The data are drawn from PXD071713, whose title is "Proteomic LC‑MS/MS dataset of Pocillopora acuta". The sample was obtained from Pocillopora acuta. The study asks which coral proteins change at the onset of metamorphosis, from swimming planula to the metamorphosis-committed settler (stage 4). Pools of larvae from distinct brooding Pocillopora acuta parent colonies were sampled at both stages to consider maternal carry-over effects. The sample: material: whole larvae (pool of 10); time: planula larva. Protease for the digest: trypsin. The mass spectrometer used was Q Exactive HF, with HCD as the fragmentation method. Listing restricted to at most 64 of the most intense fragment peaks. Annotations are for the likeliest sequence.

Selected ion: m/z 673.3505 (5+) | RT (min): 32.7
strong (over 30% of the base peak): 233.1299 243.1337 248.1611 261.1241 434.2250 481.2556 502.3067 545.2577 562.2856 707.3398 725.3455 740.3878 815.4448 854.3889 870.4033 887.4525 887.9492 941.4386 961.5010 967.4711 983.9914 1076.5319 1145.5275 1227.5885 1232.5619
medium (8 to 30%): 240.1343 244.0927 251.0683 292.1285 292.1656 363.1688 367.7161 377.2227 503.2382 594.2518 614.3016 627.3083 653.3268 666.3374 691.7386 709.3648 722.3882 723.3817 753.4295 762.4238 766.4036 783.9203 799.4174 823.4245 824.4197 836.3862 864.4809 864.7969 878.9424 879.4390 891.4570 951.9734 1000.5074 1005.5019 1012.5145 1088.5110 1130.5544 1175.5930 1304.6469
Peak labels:
a2	233.13
internal IE	243.13
internal EN	244.09
y2	248.16
b2	261.12
internal YQ	292.13
internal YK	292.17
y4	434.23
b4	502.31
y5-NH3	545.26
y5	562.29
y10++	614.30
internal PGTDQK	627.31
y6-H2O	707.34
y6	725.35
b6	762.42
b13-H2O++	766.40
y21+++	824.42
y7-H2O	836.39
y7	854.39
b7	891.46
y8	967.47
y17++	983.99
b8	1005.50
y10	1227.59
Proposed sequence: M[+15.9949]LKIPYENVYKPGTDQKLPYIEYQGETK with an M+1 precursor
Confidence in the match: firm
Modified residues: oxidation on M1
Monoisotopic mass: 3360.6952 Da
Stretches of unproven order: M1-L2, K3-I4, P5-Y6, V9-K11, P12-L18, P19-Y20, G25-E26, T27-K28